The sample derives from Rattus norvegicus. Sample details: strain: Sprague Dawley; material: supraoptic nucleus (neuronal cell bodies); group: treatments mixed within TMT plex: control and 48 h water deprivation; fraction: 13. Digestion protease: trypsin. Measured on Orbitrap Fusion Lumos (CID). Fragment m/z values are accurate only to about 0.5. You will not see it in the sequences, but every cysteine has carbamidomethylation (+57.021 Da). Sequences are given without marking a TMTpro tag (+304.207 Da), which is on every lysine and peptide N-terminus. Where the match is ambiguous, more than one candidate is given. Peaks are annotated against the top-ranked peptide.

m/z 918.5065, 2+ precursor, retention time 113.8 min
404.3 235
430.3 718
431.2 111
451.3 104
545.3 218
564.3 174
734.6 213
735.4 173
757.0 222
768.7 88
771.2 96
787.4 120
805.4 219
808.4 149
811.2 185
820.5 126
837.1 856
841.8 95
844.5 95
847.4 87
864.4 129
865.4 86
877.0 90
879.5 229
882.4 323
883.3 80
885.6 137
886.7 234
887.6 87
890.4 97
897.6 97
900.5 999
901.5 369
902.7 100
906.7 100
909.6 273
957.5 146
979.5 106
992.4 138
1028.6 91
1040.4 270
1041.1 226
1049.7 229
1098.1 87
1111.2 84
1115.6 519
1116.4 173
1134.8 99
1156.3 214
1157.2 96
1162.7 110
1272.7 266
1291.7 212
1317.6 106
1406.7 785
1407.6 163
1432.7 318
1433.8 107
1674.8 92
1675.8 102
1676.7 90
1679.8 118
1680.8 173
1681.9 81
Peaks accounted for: 430.3 y4, 545.3 y5 +N[+0.9840], 787.4 y7 +LE, 900.5 y8 +I, 957.5 y9 +G, 1028.6 y10 +A, 1272.7 y12 +PF, 1432.7 y13 +C, 404.3 b1 +V, 564.3 b2 +C, 808.4 b4 +PF, 879.5 b5 +A, 1049.7 b7 +GI, 1162.7 b8 +L, 1291.7 b9 +E, 1406.7 b10 +N[+0.9840], 909.6 precursor-H2O^2, 431.2 y4 iso1, 901.5 y8 iso1, 1407.6 b10 iso1, 1433.8 y13 iso1
Peptide call: VCPFAGILEN[+0.9840]GVVR
Reliability: 0.99
Other contenders: none in contention
Modifications: deamidation on N10 | Molecular formula: C76[13C]7H135N19[15N]2O23S | Mass error: +2.6 ppm | Protein match: Beta-2-glycoprotein 1 (Apoh, P26644) | Protein positions: 35-48 | Species: Rattus norvegicus | Residues the ladder does not order: P3-F4, G11-R14